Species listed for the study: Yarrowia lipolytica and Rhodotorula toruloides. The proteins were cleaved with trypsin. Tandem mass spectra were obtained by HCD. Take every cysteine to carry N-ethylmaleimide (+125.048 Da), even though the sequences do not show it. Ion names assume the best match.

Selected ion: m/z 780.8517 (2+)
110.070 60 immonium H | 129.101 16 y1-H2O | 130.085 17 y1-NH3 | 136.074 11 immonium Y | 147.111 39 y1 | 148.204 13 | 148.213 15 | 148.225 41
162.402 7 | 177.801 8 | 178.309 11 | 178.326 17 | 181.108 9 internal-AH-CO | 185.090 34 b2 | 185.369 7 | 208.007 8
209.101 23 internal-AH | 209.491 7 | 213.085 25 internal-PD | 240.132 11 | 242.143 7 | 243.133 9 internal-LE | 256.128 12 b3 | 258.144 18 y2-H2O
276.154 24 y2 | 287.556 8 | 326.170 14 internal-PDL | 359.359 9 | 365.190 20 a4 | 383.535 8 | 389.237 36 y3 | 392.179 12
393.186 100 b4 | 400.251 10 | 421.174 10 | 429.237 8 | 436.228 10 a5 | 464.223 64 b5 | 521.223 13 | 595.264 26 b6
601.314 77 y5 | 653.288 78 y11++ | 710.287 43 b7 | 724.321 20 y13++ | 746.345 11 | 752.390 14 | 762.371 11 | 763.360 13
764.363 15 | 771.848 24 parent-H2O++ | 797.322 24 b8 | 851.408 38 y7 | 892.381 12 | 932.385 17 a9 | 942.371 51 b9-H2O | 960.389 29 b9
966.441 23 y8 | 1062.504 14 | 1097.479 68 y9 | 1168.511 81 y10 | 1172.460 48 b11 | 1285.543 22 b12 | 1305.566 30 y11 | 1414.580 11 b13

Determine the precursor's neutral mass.
1559.689 Da, obtained as 2 × (m/z − 1.00728).

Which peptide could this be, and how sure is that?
{"(ac)-AAAHAMDSYPDLEK": 0.99}

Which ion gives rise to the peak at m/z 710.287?
At m/z 710.287: b7, corresponding to the first 7 residues (AAAHAMD), charge 1+.

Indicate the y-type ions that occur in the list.
y1, y2, y3, y5, y7, y8, y9, y10, y11 and y13.